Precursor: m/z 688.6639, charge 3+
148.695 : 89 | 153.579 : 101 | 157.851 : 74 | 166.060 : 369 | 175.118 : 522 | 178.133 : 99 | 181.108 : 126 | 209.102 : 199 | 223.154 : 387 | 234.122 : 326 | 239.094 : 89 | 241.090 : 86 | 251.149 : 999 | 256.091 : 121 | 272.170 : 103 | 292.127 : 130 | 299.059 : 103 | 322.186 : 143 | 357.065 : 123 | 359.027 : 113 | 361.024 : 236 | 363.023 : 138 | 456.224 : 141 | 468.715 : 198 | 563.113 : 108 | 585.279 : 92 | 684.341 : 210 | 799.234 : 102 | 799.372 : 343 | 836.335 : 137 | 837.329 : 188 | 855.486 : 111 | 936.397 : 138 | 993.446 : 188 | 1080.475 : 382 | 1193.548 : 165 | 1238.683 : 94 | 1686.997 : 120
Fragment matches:
- y_1+, 175.118
- int. HA-CO, 181.108
- int. HA, 209.102
- a_2+, 223.154
- b_2+, 251.149
- b_3+, 322.186
- y_4+, 456.224
- y_8++, 468.715
- y_6+, 684.341
- y_7+, 799.372
- y_9+, 993.446
- y_10+, 1080.475
- y_11+, 1193.548
Best hit: LHASDVTFLSGHDVEGSHR, near certain
Modified residues: none; Monoisotopic mass: 2062.9821 Da; Precursor error: -5.9 ppm; Explained intensity: 54%; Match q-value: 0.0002; Source protein: uroporphyrinogen-III C-methyltransferase (cobA, A0A0K2GAM7); Protein's organism: Nitrospira moscoviensis; Order not fixed by the main ion series: L1-H2, S4-F8, V14-E15, G16-H18

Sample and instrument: This sample is of Nitrospira moscoviensis origin. Conditions of this sample: run type: fraction series; strain: M-1; genome: NZ_CP011801.1; material: cells; medium: NOB mineral salts medium with nitrite; setting: membrane bioreactor, steady state; extract: soluble protein fraction, high pH reversed-phase fractionated; fraction: high pH fraction 5. Digest: trypsin. MS used: Q Exactive.